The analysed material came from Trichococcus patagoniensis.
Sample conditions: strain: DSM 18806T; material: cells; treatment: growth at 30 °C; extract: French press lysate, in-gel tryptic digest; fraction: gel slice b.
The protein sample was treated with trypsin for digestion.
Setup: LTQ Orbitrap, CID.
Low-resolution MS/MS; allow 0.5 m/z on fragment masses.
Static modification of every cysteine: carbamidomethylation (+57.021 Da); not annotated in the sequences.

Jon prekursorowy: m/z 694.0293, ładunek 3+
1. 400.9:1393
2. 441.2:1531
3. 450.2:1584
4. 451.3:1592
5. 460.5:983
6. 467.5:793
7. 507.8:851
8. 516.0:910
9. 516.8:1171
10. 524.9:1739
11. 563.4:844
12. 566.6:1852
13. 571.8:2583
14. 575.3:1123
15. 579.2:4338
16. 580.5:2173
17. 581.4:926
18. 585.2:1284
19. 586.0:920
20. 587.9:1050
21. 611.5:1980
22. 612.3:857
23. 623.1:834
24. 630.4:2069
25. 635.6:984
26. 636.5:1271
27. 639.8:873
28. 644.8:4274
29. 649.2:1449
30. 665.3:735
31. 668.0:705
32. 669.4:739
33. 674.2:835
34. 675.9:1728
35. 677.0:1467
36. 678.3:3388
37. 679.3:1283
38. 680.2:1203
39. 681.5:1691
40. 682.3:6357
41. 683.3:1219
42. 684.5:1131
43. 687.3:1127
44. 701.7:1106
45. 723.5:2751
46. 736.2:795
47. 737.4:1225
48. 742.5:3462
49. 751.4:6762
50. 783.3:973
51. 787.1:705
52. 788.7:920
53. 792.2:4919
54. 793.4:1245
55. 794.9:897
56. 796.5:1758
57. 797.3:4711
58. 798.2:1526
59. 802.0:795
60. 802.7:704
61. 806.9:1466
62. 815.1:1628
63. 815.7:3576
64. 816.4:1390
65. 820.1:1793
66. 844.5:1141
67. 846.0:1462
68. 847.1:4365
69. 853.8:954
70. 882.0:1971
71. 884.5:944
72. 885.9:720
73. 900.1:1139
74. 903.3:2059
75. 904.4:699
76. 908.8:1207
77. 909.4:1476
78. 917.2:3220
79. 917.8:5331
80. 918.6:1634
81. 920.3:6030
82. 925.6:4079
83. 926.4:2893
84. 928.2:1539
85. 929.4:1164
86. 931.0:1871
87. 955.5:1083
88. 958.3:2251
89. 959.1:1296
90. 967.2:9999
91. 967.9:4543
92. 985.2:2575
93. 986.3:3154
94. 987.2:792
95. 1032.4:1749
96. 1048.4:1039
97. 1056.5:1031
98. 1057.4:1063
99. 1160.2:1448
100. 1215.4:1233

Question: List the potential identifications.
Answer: KALGAFVDETQQNVEGFVK [high, 99%]

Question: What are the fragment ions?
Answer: b5 = 441.2, y4 = 450.2, b10^2 = 516.8, y9^2 = 524.9, y10^2 = 575.3, y5 = 579.2, y11^2 = 639.8, b12^2 = 644.8, b7-H2O = 669.4, y6 = 678.3, y6 isotope = 679.3, b7 = 687.3, b13^2 = 701.7, b14-H2O^2 = 742.5, b14^2 = 751.4, y7 = 792.2, b15^2 = 815.7, b16^2 = 844.5, y16^2 = 884.5, b17^2 = 917.8, y8 = 920.3, b18^2 = 967.2, b10 = 1032.4, y9 = 1048.4